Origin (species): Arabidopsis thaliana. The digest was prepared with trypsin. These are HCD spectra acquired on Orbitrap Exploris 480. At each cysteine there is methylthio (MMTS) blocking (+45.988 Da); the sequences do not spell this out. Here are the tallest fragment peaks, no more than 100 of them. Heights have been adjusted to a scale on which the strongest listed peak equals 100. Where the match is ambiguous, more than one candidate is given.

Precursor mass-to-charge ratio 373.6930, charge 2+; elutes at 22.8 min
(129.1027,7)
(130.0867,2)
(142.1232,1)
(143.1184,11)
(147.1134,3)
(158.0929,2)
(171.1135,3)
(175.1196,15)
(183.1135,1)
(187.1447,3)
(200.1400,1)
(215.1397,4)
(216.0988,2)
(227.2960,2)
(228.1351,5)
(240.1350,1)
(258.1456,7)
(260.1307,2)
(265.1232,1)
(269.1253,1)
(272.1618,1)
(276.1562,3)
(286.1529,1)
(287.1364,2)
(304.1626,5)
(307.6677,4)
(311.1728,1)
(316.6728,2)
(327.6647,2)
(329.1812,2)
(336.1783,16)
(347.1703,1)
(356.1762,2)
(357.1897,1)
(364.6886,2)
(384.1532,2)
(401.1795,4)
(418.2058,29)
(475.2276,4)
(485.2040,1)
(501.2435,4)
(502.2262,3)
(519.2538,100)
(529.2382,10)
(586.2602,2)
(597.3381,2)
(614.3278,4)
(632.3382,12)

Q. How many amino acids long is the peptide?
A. 7 residues long.

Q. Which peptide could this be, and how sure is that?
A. GGLTNER
Posterior probability: 99%

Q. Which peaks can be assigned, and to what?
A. y(4) (519.2538) | y(3) (418.2058) | y(6)-H2O²⁺ (336.1783) | y(1) (175.1196) | y(5) (632.3382) | internal-GL-CO (143.1184) | y(2) (304.1626) | b(3) (228.1351) | y(5)-H2O²⁺ (307.6677) | y(3)-NH3 (401.1795) | internal-LT (215.1397) | y(4)-H2O (501.2435) | y(5)-H2O (614.3278) | internal-LT-CO (187.1447) | internal-GL (171.1135) | y(4)-NH3 (502.2262) | internal-TN (216.0988) | y(2)-NH3 (287.1364) | p-H2O²⁺ (364.6886) | y(5)²⁺ (316.6728) | b(4) (329.1812) | y(4)²⁺ (260.1307) | y(1)-NH3 (158.0929) | y(2)-H2O (286.1529) | internal-GLT (272.1618) | a(3) (200.1400) | b(4)-H2O (311.1728)